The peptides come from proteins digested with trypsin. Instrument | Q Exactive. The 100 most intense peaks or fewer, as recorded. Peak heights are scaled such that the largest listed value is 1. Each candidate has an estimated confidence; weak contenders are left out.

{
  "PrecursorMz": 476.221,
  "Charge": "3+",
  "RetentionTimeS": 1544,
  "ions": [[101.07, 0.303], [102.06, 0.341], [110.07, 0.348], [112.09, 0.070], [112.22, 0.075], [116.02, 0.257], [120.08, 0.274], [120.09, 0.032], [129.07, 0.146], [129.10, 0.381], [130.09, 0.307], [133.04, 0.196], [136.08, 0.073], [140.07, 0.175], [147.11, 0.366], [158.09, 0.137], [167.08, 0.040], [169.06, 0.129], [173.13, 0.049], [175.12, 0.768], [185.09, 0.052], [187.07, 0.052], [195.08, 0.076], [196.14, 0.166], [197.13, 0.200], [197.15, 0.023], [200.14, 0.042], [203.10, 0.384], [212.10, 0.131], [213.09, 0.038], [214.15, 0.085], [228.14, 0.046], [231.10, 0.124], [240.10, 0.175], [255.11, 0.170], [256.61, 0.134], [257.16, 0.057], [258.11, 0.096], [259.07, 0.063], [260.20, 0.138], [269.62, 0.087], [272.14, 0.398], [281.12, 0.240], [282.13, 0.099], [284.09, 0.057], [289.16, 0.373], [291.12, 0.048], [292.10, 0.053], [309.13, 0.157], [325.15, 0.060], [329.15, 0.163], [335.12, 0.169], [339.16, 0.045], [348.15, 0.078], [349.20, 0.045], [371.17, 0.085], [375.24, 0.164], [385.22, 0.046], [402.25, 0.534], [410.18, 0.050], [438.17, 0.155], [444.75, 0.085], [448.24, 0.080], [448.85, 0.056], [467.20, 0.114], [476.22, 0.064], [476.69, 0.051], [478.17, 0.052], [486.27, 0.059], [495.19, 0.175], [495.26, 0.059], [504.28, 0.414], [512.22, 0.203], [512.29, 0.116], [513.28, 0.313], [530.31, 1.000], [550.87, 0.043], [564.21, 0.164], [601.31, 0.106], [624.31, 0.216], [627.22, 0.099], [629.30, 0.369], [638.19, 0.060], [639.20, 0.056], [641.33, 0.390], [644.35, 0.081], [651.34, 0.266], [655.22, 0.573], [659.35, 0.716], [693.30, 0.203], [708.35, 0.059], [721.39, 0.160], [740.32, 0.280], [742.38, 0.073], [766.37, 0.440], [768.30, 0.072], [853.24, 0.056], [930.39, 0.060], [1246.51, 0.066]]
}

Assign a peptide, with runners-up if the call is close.
- GNHEGC(+57.02)IEQINR [99%]

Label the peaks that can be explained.
Q immonium	101.07
E immonium	102.06
H immonium	110.07
R-NH3 immonium	112.09
C(cam) immonium	133.04
y(1)-NH3	158.09
y(1)	175.12
y(2)-NH3	272.14
y(2)	289.16
b(3)-H2O	291.12
b(3)-NH3	292.10
b(3)	309.13
y(3)-NH3	385.22
y(3)	402.25
a(4)	410.18
b(4)	438.17
b(5)-NH3	478.17
b(5)	495.19
y(4)-H2O	512.29
y(4)-NH3	513.28
y(4)	530.31
b(6)-NH3	638.19
y(5)-H2O	641.33
b(6)	655.22
y(5)	659.35
a(7)	740.32
b(7)	768.30
Probable co-eluting peptide: ANDFETVR/2 at m/z 476.23, with y(3) 375.24, y(4) 504.28, y(5) 651.34, y(6) 766.37